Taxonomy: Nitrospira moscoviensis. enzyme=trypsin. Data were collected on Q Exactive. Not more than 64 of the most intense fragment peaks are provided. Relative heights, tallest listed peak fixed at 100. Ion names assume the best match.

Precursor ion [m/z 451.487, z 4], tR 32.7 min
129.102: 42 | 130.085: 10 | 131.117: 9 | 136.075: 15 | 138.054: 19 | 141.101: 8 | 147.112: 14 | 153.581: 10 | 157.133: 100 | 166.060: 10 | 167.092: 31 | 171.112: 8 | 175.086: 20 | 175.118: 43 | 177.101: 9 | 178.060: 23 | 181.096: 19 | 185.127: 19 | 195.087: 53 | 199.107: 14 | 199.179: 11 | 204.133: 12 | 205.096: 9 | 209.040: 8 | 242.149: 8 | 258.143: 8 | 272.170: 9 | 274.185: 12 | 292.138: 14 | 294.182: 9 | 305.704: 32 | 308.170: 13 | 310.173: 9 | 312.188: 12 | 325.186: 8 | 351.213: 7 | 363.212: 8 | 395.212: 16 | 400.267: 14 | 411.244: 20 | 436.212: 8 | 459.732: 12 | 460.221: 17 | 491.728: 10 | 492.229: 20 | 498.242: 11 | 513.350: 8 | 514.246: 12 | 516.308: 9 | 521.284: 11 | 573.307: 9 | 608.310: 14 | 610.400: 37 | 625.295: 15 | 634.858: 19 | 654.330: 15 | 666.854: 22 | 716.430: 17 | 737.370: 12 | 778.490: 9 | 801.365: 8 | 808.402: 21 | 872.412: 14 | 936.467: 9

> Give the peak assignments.
175.12: y1
274.19: y2
411.24: y3
654.33: y5
801.37: y6
185.13: b2
242.15: b3
737.37: y6-64
808.40: y7-64
936.47: y8-64
491.73: y8-18^2+
157.13: a2
292.14: internal GHP
308.17: internal IGH
460.22: internal LQAM(ox)

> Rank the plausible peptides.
{"AIGHPTILQAM(ox)NEHVR": 0.99}

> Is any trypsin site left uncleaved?
None were missed.